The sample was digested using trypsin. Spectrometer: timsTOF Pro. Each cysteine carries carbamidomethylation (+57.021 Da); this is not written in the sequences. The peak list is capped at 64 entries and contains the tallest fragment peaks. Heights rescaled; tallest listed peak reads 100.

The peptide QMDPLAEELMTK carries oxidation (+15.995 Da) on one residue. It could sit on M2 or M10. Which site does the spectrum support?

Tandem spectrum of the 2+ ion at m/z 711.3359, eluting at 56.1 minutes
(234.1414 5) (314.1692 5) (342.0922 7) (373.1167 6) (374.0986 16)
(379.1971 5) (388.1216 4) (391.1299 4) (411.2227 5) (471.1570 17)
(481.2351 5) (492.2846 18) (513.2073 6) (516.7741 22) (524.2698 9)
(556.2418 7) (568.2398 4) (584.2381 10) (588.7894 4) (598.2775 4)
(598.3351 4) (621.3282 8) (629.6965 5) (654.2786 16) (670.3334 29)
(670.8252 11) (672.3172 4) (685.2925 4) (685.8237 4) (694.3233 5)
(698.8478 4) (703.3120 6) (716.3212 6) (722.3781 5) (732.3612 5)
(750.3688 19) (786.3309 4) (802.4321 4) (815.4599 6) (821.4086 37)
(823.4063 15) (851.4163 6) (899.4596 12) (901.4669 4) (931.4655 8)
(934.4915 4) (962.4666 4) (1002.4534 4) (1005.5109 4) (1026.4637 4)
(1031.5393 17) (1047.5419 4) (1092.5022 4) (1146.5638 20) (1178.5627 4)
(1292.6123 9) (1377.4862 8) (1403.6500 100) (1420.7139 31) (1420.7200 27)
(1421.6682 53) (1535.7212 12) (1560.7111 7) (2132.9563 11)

The modification is on M2: QM[Oxidation]DPLAEELMTK. When tested against y6+ at 750.3688, y7+ at 821.4086 and y10+ at 1146.5638, the placement at M2 holds and the placement at M10 does not.

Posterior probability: 99%
Peak assignments: 314.17 = int(LAE); 373.12 = b3-H2O+; 374.10 = b3-NH3+; 379.20 = y3+; 391.13 = b3+; 411.22 = int(PLAE); 471.16 = b4-NH3+; 492.28 = y4+; 584.24 = b5-NH3+; 621.33 = y5+; 732.36 = y6-H2O+; 750.37 = y6+; 821.41 = y7+; 934.49 = y8+; 1031.54 = y9+; 1146.56 = y10+; 1421.67 = parent+